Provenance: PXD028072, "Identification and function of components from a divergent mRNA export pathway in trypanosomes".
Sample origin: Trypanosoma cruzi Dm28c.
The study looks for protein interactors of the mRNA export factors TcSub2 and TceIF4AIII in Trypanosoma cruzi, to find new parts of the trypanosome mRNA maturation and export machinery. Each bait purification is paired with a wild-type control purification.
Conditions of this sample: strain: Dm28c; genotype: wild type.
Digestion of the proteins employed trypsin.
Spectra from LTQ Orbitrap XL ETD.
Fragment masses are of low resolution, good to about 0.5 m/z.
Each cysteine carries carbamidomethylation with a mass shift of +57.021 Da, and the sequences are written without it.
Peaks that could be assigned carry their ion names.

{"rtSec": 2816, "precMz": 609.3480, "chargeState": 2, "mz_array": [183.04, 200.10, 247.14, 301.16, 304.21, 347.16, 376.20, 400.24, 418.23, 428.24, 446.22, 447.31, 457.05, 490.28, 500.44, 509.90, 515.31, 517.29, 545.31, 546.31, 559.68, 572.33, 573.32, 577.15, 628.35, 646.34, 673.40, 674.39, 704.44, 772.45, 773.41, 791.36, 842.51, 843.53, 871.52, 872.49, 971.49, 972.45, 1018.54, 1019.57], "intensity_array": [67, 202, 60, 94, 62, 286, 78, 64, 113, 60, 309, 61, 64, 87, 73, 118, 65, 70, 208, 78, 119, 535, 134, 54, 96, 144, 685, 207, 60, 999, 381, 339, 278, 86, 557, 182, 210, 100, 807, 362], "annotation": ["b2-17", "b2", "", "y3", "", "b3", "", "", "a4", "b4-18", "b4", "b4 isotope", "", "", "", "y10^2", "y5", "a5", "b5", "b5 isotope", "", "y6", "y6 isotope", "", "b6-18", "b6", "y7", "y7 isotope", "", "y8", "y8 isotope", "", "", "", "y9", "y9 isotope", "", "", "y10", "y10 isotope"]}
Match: AQFVVTGTLGPK
Estimated confidence: very high, 99%
Other possibilities: none in contention
Mods: none
Precursor mass error: -0.1 ppm
Explained intensity: 80%
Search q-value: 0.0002
Protein's organism: Trypanosoma cruzi
Observed mass: 1216.681 Da